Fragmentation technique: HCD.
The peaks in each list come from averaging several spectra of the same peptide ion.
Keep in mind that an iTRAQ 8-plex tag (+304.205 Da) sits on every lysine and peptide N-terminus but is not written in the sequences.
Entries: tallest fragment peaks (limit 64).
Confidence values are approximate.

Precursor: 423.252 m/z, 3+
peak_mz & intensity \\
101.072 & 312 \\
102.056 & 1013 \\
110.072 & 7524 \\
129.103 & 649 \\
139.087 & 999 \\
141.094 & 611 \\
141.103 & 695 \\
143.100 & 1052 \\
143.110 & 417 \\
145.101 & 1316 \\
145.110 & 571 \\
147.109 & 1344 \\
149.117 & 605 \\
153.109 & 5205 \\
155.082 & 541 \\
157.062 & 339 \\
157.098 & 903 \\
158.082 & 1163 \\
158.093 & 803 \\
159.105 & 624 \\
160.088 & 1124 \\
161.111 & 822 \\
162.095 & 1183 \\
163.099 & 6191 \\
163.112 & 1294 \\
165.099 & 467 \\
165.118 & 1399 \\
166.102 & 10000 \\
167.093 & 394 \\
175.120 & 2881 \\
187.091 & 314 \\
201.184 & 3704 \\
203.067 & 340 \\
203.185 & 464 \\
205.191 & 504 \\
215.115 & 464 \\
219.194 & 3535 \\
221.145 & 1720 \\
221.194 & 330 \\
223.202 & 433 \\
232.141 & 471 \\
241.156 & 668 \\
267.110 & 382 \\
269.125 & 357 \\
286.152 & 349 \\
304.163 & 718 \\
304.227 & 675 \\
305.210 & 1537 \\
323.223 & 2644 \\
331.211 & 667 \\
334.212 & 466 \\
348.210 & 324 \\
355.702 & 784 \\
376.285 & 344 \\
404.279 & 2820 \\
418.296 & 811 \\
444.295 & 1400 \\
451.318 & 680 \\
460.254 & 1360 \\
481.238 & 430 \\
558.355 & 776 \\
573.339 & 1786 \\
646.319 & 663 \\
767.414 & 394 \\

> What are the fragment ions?
175.120  y1
232.141  y2
331.211  y3
444.295  y4
573.339  y5
355.702  y6++
767.414  y7
404.279  b1
558.355  b3
348.210  b4++
158.093  y1-NH3
215.115  y2-NH3
376.285  a1
102.056  immonium E
110.072  immonium H
305.210  intact tag

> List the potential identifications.
VPGHEIVGR
Confidence in the match: 99%

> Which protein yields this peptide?
Aldehyde reductase YahK (yahK, P75691), residues 59 to 67.

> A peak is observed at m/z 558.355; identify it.
It is b3 at m/z 558.355: the first 3 residues (VPG), charge 1+.

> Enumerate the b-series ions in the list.
b1, b3 and b4.